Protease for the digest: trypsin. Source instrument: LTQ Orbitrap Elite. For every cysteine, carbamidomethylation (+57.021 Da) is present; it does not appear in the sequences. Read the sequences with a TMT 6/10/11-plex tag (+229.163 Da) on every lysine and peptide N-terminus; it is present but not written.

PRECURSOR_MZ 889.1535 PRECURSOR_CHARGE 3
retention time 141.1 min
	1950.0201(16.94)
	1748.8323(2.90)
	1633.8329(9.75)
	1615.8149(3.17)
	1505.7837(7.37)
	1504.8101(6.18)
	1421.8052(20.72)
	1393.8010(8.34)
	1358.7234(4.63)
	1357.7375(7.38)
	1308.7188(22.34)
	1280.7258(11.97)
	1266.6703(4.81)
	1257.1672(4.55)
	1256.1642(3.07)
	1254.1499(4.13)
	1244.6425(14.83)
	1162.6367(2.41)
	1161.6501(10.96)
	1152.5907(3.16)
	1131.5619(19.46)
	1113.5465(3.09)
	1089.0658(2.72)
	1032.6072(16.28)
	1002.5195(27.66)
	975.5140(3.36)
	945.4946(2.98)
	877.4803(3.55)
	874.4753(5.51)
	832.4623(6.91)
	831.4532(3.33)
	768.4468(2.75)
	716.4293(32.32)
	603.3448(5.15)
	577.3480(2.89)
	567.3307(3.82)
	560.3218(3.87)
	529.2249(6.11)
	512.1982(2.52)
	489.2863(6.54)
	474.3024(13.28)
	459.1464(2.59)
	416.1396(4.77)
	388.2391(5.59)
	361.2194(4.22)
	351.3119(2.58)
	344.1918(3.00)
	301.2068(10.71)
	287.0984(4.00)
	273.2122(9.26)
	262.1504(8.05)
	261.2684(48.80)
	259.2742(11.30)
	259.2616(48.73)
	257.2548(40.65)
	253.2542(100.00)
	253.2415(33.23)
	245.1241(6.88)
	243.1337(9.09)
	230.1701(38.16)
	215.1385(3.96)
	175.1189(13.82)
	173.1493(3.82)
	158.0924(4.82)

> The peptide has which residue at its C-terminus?
The residue is arginine (R).

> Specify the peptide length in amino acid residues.
Residue count: 20.

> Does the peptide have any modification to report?
None to report.

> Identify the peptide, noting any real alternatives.
ASTAKDEFLLEGNDIELVSR, 0.99

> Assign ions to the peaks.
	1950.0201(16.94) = b14
	1748.8323(2.90) = ?
	1633.8329(9.75) = y14
	1615.8149(3.17) = ?
	1505.7837(7.37) = ?
	1504.8101(6.18) = y13
	1421.8052(20.72) = b9
	1393.8010(8.34) = a9
	1358.7234(4.63) = ?
	1357.7375(7.38) = y12
	1308.7188(22.34) = b8
	1280.7258(11.97) = a8
	1266.6703(4.81) = ?
	1257.1672(4.55) = ?
	1256.1642(3.07) = ?
	1254.1499(4.13) = ?
	1244.6425(14.83) = y11
	1162.6367(2.41) = ?
	1161.6501(10.96) = b7
	1152.5907(3.16) = ?
	1131.5619(19.46) = y10
	1113.5465(3.09) = y10-H2O
	1089.0658(2.72) = ?
	1032.6072(16.28) = b6
	1002.5195(27.66) = y9
	975.5140(3.36) = b14^2+
	945.4946(2.98) = y8
	877.4803(3.55) = ?
	874.4753(5.51) = ?
	832.4623(6.91) = b11^2+
	831.4532(3.33) = y7
	768.4468(2.75) = ?
	716.4293(32.32) = y6
	603.3448(5.15) = y5
	577.3480(2.89) = ?
	567.3307(3.82) = ?
	560.3218(3.87) = b4
	529.2249(6.11) = ?
	512.1982(2.52) = ?
	489.2863(6.54) = b3
	474.3024(13.28) = y4
	459.1464(2.59) = ?
	416.1396(4.77) = int(EGND)
	388.2391(5.59) = b2
	361.2194(4.22) = y3
	351.3119(2.58) = ?
	344.1918(3.00) = y3-NH3
	301.2068(10.71) = b1
	287.0984(4.00) = int(GND)
	273.2122(9.26) = a1
	262.1504(8.05) = y2
	261.2684(48.80) = ?
	259.2742(11.30) = ?
	259.2616(48.73) = ?
	257.2548(40.65) = ?
	253.2542(100.00) = ?
	253.2415(33.23) = ?
	245.1241(6.88) = y2-NH3
	243.1337(9.09) = int(LE)
	230.1701(38.16) = whole tag
	215.1385(3.96) = int(LE-CO)
	175.1189(13.82) = y1
	173.1493(3.82) = ?
	158.0924(4.82) = y1-NH3

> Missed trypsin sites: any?
Total missed: 1 (after K5).

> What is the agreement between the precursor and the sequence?
Calculated m/z: 889.1531; error: +0.4 ppm.